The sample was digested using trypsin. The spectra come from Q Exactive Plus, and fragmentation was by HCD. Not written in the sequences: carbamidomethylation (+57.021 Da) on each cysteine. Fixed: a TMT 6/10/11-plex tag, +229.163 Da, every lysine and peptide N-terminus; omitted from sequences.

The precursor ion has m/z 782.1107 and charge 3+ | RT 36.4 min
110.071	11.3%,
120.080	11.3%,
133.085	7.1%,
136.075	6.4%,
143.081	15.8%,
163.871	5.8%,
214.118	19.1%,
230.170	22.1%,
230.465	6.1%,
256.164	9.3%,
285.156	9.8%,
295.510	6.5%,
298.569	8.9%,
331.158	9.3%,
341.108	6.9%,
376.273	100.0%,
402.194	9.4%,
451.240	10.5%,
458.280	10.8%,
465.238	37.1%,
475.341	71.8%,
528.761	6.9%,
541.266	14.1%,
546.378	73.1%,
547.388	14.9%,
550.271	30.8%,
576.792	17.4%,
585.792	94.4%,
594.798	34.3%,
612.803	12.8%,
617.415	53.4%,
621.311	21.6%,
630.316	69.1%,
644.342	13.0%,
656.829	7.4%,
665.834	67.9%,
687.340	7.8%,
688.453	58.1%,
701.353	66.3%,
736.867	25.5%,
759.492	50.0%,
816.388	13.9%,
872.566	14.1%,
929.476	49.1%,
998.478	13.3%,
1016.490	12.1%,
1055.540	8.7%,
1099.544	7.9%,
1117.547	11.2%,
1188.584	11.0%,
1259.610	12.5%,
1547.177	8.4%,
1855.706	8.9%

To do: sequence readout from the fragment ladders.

For precursor m/z 782.1107 and charge 3+: neutral mass 2343.310 Da.

y series (read from the C-terminus; start 19.018, water plus a proton):
y1 376.273: +357.255 = K(+229.16)
y2 475.341: +99.068 = V
y3 546.378: +71.037 = A
y4 617.415: +71.037 = A
y5 688.453: +71.038 = A
y6 759.492: +71.039 = A
y7 872.566: +113.074 = L/I
Step from the final y ion to the whole peptide (MH+): 1471.75 = residues not identified by this step

Start at 1.007 (a proton) and follow the b series from the N-terminus:
b2 458.280: +457.273 = a gap, perhaps D + L/I, or E + V, or M + P, after taking off the terminal +229.16
b ion 644.342: +186.062 = a gap, perhaps W, or A + D, or E + G
b ion 701.353: +57.011 = G
b ion 816.388: +115.035 = a mass that would fit D
b ion 929.476: +113.088 = L/I
b ion 1016.490: +87.014 = S
b ion 1117.547: +101.057 = T
b ion 1188.584: +71.037 = A
b ion 1259.610: +71.026 = A

Joining the ladders at b 1259.610 and y 872.566: 213.15 = residues not identified by this step

These steps get as far as <457.273><186.062>G<115.035>LSTAA<213.15>LAAAAVK, leaving the gaps open. Mass does not tell L from I, so L stands for either.

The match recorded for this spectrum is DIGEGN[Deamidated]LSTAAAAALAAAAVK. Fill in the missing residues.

457.273: [TMT6plex]-DI, 457.274 by calculation
186.062: GE, 186.064 by calculation
115.035: N[Deamidated], 115.027 by calculation
213.15: AAA, 213.111 by calculation
Peptide mass: 2343.305 Da (calculated).

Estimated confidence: 0.95
Marked peaks: int(AA) at 143.08, int(AAA) at 214.12, cleaved tag at 230.17, int(AAL) at 256.16, int(AAAA) at 285.16, int(STAA) at 331.16, y1 at 376.27, b2 at 458.28, y2 at 475.34, y3 at 546.38, y4 at 617.42, b4 at 644.34, y5 at 688.45, b5 at 701.35, y6 at 759.49, b6 at 816.39, y7 at 872.57, b7 at 929.48, b8-H2O at 998.48, b8 at 1016.49, b9-H2O at 1099.54, b9 at 1117.55, b10 at 1188.58, b11 at 1259.61